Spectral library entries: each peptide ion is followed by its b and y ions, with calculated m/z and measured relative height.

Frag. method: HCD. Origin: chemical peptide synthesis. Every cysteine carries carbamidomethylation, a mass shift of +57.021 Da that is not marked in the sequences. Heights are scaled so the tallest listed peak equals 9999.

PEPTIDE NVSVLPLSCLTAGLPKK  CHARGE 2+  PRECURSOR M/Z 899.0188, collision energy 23
147.113: 619 y1
214.119: 1352 b2
301.151: 471 b3
372.261: 1180 y3
400.219: 1946 b4
513.303: 2198 b5
542.366: 353 y5
642.871: 1500 y12(2+)
699.413: 902 y13(2+)
748.947: 615 y14(2+)
792.463: 1986 y15(2+)
987.566: 362 y9
1074.598: 855 y10
1284.734: 9999 y12
1397.818: 1898 y13
1425.777: 334 b14
1583.919: 785 y15

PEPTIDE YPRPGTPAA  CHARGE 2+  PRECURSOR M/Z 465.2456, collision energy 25
161.092: 1213 y2
258.145: 6269 y3
261.123: 289 b2
336.677: 798 b6(2+)
359.193: 132 y4
383.714: 1964 y8(2+)
385.203: 3066 b7(2+)
417.224: 746 b3
420.722: 5537 b8(2+)
513.267: 507 y6
514.277: 265 b4
571.299: 260 b5
669.368: 975 y7
672.346: 9999 b6
766.421: 1487 y8
769.399: 548 b7
840.436: 1577 b8

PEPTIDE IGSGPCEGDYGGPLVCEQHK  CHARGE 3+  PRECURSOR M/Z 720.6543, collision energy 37
147.113: 1328 y1
171.113: 2556 b2
258.145: 860 b3
284.172: 4680 y2
315.166: 649 b4
351.155: 755 y5(2+)
400.690: 739 y6(2+)
412.230: 1307 y3
457.232: 501 y7(2+)
505.758: 2707 y8(2+)
534.269: 942 y9(2+)
541.273: 1854 y4
562.779: 649 y10(2+)
572.250: 420 b6
644.311: 583 y11(2+)
701.292: 9999 b7
701.304: 9999 y5
730.335: 741 y13(2+)
800.372: 7109 y6
873.341: 2250 b9
913.456: 2710 y7
923.398: 359 y16(2+)
1010.509: 2900 y8
1067.530: 1252 y9
1124.552: 2446 y10
1150.447: 1121 b12
1287.615: 926 y11
1459.652: 558 b15
1459.663: 558 y13

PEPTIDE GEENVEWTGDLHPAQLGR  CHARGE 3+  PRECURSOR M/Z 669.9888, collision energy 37
175.119: 630 y1
187.071: 1990 b2
232.140: 318 y2
316.114: 536 b3
321.190: 359 y6(2+)
345.224: 575 y3
389.720: 746 y7(2+)
430.157: 334 b4
446.262: 221 y8(2+)
473.283: 266 y4
503.775: 113 y9(2+)
529.225: 399 b5
532.286: 550 y10(2+)
544.320: 720 y5
582.810: 933 y11(2+)
641.373: 9999 y6
675.849: 542 y12(2+)
740.371: 402 y13(2+)
778.432: 2091 y7
891.516: 1028 y8
1006.543: 322 y9
1063.564: 1128 y10
1164.612: 1122 y11
1350.691: 344 y12

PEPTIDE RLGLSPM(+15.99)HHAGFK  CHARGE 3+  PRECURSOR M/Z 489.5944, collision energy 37
147.113: 9999 y1
294.181: 1301 y2
327.214: 1159 b3
348.682: 1688 y6(2+)
351.203: 2534 y3
422.240: 4309 y4
440.298: 4985 b4
523.272: 2195 b9(2+)
527.330: 8124 b5
559.299: 4877 y5
587.301: 1852 b11(2+)
696.358: 3410 y6
771.418: 2119 b7
843.393: 983 y7
908.477: 1697 b8

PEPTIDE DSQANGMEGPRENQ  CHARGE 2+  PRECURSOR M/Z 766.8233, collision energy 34
147.076: 1110 y1
203.066: 1173 b2
261.119: 526 y2
331.125: 2546 b3
402.162: 2292 b4
516.205: 267 b5
546.263: 343 y4
573.226: 554 b6
643.316: 2668 y5
700.337: 9999 y6
704.267: 179 b7
829.380: 6078 y7
960.420: 2158 y8
1017.442: 5937 y9
1131.485: 5273 y10
1143.485: 273 b11
1202.522: 3430 y11
1272.527: 143 b12
1330.580: 145 y12
1386.570: 198 b13

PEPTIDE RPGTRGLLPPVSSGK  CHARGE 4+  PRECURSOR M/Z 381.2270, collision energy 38
147.113: 2529 y1
204.134: 2115 y2
284.669: 468 b5(2+)
291.166: 1146 y3
313.180: 1396 b6(2+)
369.722: 4228 b7(2+)
378.198: 2771 y4
426.264: 9999 b8(2+)
477.267: 693 y5
523.317: 172 b10(2+)
574.320: 856 y6
738.437: 236 b7